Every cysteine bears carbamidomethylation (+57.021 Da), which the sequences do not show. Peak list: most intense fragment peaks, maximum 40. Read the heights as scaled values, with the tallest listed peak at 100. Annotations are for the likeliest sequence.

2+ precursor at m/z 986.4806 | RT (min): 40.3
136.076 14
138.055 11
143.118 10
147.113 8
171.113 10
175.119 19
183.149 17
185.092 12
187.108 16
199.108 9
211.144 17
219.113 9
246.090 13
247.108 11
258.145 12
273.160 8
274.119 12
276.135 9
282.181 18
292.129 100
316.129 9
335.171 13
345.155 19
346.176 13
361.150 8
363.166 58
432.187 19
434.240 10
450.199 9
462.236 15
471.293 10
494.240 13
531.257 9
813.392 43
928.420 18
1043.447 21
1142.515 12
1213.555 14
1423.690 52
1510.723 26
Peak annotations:
175.12	y1 +R
494.24	y4 +SMT
813.39	y7 +GYV
928.42	y8 +D
1043.45	y9 +D
1142.52	y10 +V
1213.56	y11 +A
1423.69	y13 +PL
1510.72	y14 +S
292.13	b3 +SGF
363.17	b4 +A
462.24	b5 +V
274.12	b3-H2O
345.16	b4-H2O
531.26	b6-H2O
335.17	a4
434.24	a5
143.12	internal AV-CO
171.11	internal AV
183.15	internal PL-CO
185.09	internal SP
187.11	internal VS
211.14	internal PL
219.11	internal FA
258.15	internal AVS
276.14	internal GFA
282.18	internal PLA
136.08	Imm-Y
Assignment: SGFAVSPLAVDDGYVSMTR
Est. probability: 99%
Calculated mass: 1970.9408 Da
Precursor mass error: +3.0 ppm
Backbone bonds with an ion: 11 of 18
Protein's organism: Vibrio anguillarum
Observed mass: 1970.947 Da
Order not shown by the fragments: S1-F3, P7-L8, G13-V15, S16-T18

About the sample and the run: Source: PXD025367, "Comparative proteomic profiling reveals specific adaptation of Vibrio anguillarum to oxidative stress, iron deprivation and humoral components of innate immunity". Material from Vibrio anguillarum was analysed. The study examines how the fish pathogen Vibrio anguillarum adapts its proteome to conditions mimicking vibriosis: growth phase, oxidative stress, iron limitation and exposure to salmon serum (complement). Cell pellets and secretomes were profiled by label-free proteomics. The digestion used trypsin. How were the spectra acquired? On Q Exactive, using HCD.